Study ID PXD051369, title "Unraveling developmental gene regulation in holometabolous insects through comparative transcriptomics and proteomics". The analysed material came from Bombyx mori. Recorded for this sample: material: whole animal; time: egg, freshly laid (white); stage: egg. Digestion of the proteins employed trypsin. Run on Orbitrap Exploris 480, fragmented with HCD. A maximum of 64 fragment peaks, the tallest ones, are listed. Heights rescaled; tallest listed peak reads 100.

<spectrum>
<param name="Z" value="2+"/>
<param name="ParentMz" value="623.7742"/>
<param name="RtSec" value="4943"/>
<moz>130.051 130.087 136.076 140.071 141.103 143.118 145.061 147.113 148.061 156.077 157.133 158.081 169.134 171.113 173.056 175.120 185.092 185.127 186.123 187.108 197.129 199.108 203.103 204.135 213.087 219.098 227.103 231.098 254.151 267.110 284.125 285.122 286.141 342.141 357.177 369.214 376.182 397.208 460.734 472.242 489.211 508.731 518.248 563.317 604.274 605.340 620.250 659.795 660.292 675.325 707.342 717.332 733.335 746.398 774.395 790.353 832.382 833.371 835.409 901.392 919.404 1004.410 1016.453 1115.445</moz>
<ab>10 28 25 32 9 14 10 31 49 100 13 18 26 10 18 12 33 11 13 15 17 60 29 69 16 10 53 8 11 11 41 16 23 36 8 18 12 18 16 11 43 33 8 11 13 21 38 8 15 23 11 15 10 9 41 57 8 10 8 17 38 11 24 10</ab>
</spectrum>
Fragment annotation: 156.077 y1, 285.122 y2, 342.141 y3, 489.211 y4, 620.250 y5, 733.335 y6, 790.353 y7, 919.404 y8, 1016.453 y9, 508.731 y9^2+, 231.098 b2, 267.110 y2-H2O, 901.392 y8-H2O, 213.087 b2-H2O, 203.103 a2, 284.125 internal PEG, 397.208 internal PEGL
Shortlist:
#1 ETPEGLMFGEH (near certain, 99%)
Error: +0.2 ppm
Explained intensity: 37%
Bonds covered: 9 of 10
Source protein: Phospholipase B-like (A0A8R2R9W6)
Position in protein: 196-206
Species: Bombyx mori
Precursor neutral mass: 1245.534 Da
Residues the ladder does not order: E1-T2